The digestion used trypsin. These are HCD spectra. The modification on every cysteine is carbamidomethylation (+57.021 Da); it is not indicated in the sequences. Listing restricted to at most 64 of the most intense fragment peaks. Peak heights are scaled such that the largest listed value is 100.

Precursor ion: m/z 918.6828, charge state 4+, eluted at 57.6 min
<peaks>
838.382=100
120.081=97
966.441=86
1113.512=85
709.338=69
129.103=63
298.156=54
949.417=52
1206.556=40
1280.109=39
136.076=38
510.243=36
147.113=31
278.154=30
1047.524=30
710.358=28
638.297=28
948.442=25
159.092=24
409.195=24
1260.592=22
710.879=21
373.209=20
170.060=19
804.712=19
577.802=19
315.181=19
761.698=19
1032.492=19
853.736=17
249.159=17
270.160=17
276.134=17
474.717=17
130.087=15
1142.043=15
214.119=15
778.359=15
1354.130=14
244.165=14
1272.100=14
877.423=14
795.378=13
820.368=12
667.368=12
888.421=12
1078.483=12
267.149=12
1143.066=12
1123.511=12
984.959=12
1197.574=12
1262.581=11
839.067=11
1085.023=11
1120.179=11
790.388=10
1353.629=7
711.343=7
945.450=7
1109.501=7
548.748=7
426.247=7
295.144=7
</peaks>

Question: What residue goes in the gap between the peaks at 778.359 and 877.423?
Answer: Observed 99.064, residue mass 99.068, matched to valine (V).

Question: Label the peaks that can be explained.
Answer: 147.113 y1 +K, 278.154 y2 +M, 409.195 y3 +M, 510.243 y4 +T, 638.297 y5 +Q, 709.338 y6 +A, 838.382 y7 +E, 966.441 y8 +Q, 1113.512 y9 +F, 1260.592 y10 +F, 315.181 b2 +WK, 778.359 b6, 877.423 b7 +V, 1047.524 b9 +AV, 1142.043 b20^2, 761.698 b20^3, 1206.556 b21^2 +E, 804.712 b21^3, 1280.109 b22^2 +F, 853.736 b22^3, 1353.629 b23^2 +F, 945.450 b24^3 +Q, 129.103 y1-H2O, 130.087 y1-NH3, 820.368 y7-H2O, 949.417 y8-NH3, 474.717 y8-H2O^2, 548.748 y9-NH3^2, 1354.130 y23-NH3^2, 298.156 b2-NH3, 1197.574 b21-H2O^2, 267.149 int. FF-CO, 276.134 int. FQ, 295.144 int. FF, 120.081 Imm-F, 136.076 Imm-Y, 159.092 Imm-W

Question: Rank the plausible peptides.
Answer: WKGQYDVAVKMIKEGSMSEDEFFQEAQTMMK
Certainty: 99%

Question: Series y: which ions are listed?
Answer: y1, y2, y3, y4, y5, y6, y7, y8, y9 and y10.

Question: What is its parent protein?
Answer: Cytoplasmic tyrosine-protein kinase BMX (BMX, P51813), residues 436 to 466.

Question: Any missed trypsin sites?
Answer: The count is 3, after K2, K10 and K13.